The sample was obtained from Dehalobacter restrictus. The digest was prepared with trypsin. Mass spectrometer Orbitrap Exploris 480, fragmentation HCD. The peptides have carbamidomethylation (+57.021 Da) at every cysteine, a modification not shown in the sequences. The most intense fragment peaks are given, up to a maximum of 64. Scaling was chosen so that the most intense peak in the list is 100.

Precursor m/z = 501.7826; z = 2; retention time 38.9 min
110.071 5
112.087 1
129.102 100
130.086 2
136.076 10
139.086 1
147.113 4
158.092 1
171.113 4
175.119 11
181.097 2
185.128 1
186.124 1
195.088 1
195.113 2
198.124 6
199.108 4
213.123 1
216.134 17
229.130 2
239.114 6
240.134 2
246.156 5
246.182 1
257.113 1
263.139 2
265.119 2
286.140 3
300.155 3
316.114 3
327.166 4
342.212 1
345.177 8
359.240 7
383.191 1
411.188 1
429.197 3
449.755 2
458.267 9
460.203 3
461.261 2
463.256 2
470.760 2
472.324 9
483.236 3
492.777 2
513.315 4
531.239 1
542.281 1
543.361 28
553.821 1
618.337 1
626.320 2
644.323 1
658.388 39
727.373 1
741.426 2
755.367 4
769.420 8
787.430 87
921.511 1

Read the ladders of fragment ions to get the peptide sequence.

The neutral mass calculated from the precursor m/z 501.7826 and charge 2+ is 1001.551 Da.

y ladder as read from the C-terminus, with water plus a proton (19.018) as the base:
y1 175.119: +156.101 = R
y2 246.156: +71.037 = A
y3 359.240: +113.084 = L/I
y4 472.324: +113.084 = L/I
y5 543.361: +71.037 = A
y6 658.388: +115.027 = D
y7 787.430: +129.042 = E
Intact peptide (MH+) less the final y ion: 215.13 = a gap consistent with K + S

Stepping through the b ions from the N-terminus, beginning from a proton (1.007):
b2 216.134: +215.127 = a gap consistent with K + S
b3 345.177: +129.043 = E
b4 460.203: +115.026 = D
b5 531.239: +71.036 = A
b6 644.323: +113.084 = L/I
Subtract the last b ion from the whole peptide (MH+, less water): 340.22 = a gap (residues unknown)

Sequence with mass gaps: (215.127 Da)EDALLAR. Leu and Ile weigh the same, so both are written L.

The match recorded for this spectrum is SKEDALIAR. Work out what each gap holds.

- SK: calculated 215.127, observed 215.127
The whole peptide comes to 1001.551 Da, against 1001.551 measured.

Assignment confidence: firm
Assignments: immonium R-NH3 112.087 | y1-NH3 158.092 | y1 175.119 | int. AL 185.128 | b2-H2O 198.124 | b2-NH3 199.108 | b2 216.134 | y2-NH3 229.130 | y2 246.156 | int. DAL 300.155 | int. EDA 316.114 | b3-H2O 327.166 | y3-NH3 342.212 | b3 345.177 | y3 359.240 | int. EDAL 429.197 | y8-NH3^2+ 449.755 | y8^2+ 458.267 | b4 460.203 | y4 472.324 | parent-H2O^2+ 492.777 | b5 531.239 | y5 543.361 | b6-H2O 626.320 | b6 644.323 | y6 658.388 | y7-H2O 769.420 | y7 787.430